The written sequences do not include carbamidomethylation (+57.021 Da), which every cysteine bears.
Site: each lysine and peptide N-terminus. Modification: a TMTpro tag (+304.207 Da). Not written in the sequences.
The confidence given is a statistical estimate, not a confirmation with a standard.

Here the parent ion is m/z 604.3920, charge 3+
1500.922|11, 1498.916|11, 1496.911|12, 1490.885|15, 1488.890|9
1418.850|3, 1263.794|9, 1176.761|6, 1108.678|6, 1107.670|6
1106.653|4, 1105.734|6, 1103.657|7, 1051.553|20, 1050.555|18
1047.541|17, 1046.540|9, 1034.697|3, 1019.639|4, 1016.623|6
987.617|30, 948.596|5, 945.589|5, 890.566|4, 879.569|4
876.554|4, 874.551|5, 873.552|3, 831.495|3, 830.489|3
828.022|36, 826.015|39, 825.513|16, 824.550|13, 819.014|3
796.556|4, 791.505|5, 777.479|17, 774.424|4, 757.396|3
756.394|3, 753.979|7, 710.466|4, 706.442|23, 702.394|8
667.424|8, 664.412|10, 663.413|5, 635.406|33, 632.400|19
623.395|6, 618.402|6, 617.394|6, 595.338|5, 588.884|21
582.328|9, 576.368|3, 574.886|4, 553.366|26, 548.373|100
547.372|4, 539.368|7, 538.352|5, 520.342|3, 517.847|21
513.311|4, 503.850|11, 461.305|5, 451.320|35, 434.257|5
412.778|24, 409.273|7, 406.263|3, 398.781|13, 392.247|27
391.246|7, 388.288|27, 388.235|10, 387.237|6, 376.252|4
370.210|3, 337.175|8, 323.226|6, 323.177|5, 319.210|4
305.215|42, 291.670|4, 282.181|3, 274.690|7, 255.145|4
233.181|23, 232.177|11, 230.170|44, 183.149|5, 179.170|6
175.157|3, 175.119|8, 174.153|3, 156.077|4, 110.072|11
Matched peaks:
mz,ion
274.690,y2²⁺
282.181,internal PLA
305.215,cleaved tag
392.247,b1
412.778,b2²⁺
451.320,y1
461.305,b3²⁺
517.847,b4²⁺
548.373,y2
553.366,b5²⁺
588.884,b6²⁺
617.394,y3-H2O
623.395,b7-H2O²⁺
632.400,b7²⁺
635.406,y3
706.442,y4
710.466,y8²⁺
777.479,y5
796.556,a2
824.550,b2
890.566,y6
987.617,y7
1105.734,b5
1176.761,b6
1263.794,b7
Sequence: SKPLAASPK (confidence 0.99)
Modifications: only the fixed ones | Chemical formula: C64[13C]21H146N14[15N]6O21 | Cleavages seen: 8 of 8 | Protein match: Microtubule-associated protein 1B (MAP1B, P46821) | Location: 2265-2273 | Organism: Homo sapiens

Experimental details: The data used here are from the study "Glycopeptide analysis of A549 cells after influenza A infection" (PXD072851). Conditions of this sample: organism: Homo sapiens; influenza A virus; strain: A549; material: cells; fraction: F13. The digestion used trypsin. How were the ions fragmented? By HCD.